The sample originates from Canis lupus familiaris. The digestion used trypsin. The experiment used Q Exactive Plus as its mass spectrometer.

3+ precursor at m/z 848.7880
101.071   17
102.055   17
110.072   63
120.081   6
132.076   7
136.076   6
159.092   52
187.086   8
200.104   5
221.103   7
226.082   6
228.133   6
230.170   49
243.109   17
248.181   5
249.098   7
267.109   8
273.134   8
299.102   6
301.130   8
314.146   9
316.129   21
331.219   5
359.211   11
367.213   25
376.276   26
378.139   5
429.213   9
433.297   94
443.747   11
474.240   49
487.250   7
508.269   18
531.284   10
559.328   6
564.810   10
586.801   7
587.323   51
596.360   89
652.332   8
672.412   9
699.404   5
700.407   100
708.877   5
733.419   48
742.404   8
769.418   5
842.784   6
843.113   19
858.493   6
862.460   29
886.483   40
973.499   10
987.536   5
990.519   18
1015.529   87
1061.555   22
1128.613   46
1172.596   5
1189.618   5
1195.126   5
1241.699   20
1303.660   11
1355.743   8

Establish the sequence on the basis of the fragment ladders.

Neutral mass 2543.342 Da (precursor m/z 848.7880, 3+).

y series, read from the C-terminus, starting from water plus a proton (19.018):
y1 376.276: +357.258 = K(+229.16)
y2 433.297: +57.021 = G
y3 596.360: +163.063 = Y
y4 733.419: +137.059 = H
y5 862.460: +129.041 = E
y6 990.519: +128.059 = Q
y7 1061.555: +71.036 = A
y8 1189.618: +128.063 = Q
y9 1303.660: +114.042 = N
How far from the last y ion to MH+? 1240.69 = an unassigned stretch

b series, read from the N-terminus, beginning at a proton (1.007):
b1 359.211: +358.204 = E with the terminal +229.16
b2 474.240: +115.029 = D
b3 587.323: +113.083 = L/I
b4 700.407: +113.084 = L/I
b5 886.483: +186.076 = W
b6 1015.529: +129.046 = E
b7 1128.613: +113.084 = L/I
b8 1241.699: +113.086 = L/I
b9 1355.743: +114.044 = N

The peptide (+229.16)-EDLIWELLNQAQEHYGK(+229.16) is the match, with a theoretical mass of 2543.343 Da. The masses do not tell L from I, so that choice is not read from the ladders.

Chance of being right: 99%
Fragment assignments: y1 = 376.28; y2 = 433.30; y3 = 596.36; y4 = 733.42; y4^2 = 367.21; y5 = 862.46; y6 = 990.52; y7 = 1061.56; y7^2 = 531.28; y8 = 1189.62; y9 = 1303.66; y9^2 = 652.33; y10^2 = 708.88; b1 = 359.21; b2 = 474.24; b3 = 587.32; b4 = 700.41; b5 = 886.48; b6 = 1015.53; b7 = 1128.61; b8 = 1241.70; b9 = 1355.74; y6-NH3 = 973.50; y6-NH3^2 = 487.25; y8-NH3 = 1172.60; y8-NH3^2 = 586.80; a1 = 331.22; a3 = 559.33; a4 = 672.41; a5 = 858.49; a6 = 987.54; prec-H2O^3 = 842.78; prec-NH3^3 = 843.11; int. QA = 200.10; int. LN = 228.13; int. NQ = 243.11; int. EH-H2O = 249.10; int. EH = 267.11; int. HY-CO = 273.13; int. HY = 301.13; int. NQA = 314.15; int. WE = 316.13; int. IWE = 429.21; immonium Q = 101.07; immonium E = 102.06; immonium H = 110.07; immonium Y = 136.08; immonium W = 159.09; whole tag = 230.17